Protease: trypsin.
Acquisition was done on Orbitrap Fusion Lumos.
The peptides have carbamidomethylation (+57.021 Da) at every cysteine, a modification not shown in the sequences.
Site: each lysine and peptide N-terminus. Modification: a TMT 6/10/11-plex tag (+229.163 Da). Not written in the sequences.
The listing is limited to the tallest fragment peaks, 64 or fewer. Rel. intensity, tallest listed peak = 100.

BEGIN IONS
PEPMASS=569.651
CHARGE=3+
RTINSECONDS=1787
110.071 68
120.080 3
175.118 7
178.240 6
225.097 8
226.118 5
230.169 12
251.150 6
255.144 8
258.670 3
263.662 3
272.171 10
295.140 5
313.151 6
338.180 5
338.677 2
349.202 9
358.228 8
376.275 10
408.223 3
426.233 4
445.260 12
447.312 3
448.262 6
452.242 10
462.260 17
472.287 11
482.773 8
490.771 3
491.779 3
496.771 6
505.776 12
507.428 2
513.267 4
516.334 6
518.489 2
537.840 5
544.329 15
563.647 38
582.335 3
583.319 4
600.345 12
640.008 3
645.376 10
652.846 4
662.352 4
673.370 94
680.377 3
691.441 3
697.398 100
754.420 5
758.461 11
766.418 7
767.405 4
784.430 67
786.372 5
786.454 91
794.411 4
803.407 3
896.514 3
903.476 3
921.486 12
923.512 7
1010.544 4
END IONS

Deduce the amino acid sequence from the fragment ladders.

For precursor m/z 569.651 and charge 3+: neutral mass 1705.931 Da.

y fragments, read from the C-terminus, starting with one water and one proton (19.018):
y1 175.118: +156.100 = R
y2 272.171: +97.053 = P
y4 472.287: +200.116 = a mass that would fit L/I + S, or T + V
y5 600.345: +128.058 = Q
y6 697.398: +97.053 = P
y7 784.430: +87.032 = S
y8 921.486: +137.056 = H
From the final y ion to the full peptide (MH+): 785.45 = a gap that this step does not resolve

b series, read from the N-terminus, beginning at a proton (1.007):
b1 358.228: +357.221 = Q with the terminal +229.16
b2 445.260: +87.032 = S
b3 544.329: +99.069 = V
b4 673.370: +129.041 = E
b5 786.454: +113.084 = L/I
b6 923.512: +137.058 = H
b7 1010.544: +87.032 = S

That gives QSVELHSPQ[200.116 Da]PR; these steps do not settle the rest. L is written for L/I.

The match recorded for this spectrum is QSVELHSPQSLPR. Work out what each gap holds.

200.116 = SL (calculated 200.116)
Peptide mass: 1705.931 Da (calculated).

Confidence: 99%
Fragment annotation: Imm-H (110.071), y1 (175.118), int HS (225.097), int PQ (226.118), tag ion (230.169), int LH (251.150), y2-NH3 (255.144), y2 (272.171), int SPQ-H2O (295.140), int SPQ (313.151), int LHS (338.180), y6++ (349.202), b1 (358.228), int PQSL (426.233), b2 (445.260), y8-H2O++ (452.242), b6++ (462.260), y4 (472.287), b7-H2O++ (496.771), b7++ (505.776), a3 (516.334), b3 (544.329), parent-H2O+++ (563.647), y5-H2O (582.335), y5-NH3 (583.319), y5 (600.345), a4 (645.376), b10-H2O++ (652.846), b4 (673.370), y6-NH3 (680.377), y6 (697.398), a5 (758.461), y7-H2O (766.418), y7-NH3 (767.405), y7 (784.430), b5 (786.454), y8-H2O (903.476), y8 (921.486), b6 (923.512), b7 (1010.544)